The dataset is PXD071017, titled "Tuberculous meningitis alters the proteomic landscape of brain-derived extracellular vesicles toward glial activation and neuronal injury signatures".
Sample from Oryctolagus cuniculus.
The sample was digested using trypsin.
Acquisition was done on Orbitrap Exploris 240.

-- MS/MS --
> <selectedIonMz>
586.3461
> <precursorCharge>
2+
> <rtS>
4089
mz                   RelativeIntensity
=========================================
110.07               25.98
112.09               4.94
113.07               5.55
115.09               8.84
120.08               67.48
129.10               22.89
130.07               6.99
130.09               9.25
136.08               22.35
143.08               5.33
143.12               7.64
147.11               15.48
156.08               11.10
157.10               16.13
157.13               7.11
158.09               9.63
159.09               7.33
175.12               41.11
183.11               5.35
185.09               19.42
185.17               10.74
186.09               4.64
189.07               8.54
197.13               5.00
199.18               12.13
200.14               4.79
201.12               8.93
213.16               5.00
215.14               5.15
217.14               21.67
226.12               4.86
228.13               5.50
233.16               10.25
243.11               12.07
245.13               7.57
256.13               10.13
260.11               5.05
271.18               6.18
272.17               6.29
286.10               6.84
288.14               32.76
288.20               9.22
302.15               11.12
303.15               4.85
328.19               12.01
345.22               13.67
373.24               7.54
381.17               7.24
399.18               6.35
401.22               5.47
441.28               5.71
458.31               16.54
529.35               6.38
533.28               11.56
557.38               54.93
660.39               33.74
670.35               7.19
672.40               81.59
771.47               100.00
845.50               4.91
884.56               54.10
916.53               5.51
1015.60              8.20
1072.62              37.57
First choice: VGMLVDVLGLR (confidence 99%)
PTMs: none
Calculated mass: 1170.6795 Da
Bond coverage: 10 of 10
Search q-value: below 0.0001
Source protein: Angiotensinogen (AGT, G1SDD6)
Location: 97-107
Observed mass: 1170.678 Da
Residues the ladder does not order: none
Labelled peaks:
mz,ion
771.47,y7
672.40,y6
557.38,y5
884.56,y8
175.12,y1
1072.62,y10
288.14,b3
129.10,a2
217.14,internal-ML-CO
458.31,y4
157.10,b2
345.22,y3
302.15,internal-GML
185.17,internal-LV-CO
158.09,y1-NH3
288.20,y2
189.07,internal-GM
1015.60,y9
245.13,internal-ML
271.18,y2-NH3
441.28,y4-NH3
401.22,b4
213.16,internal-LV
112.09,Imm-R-NH3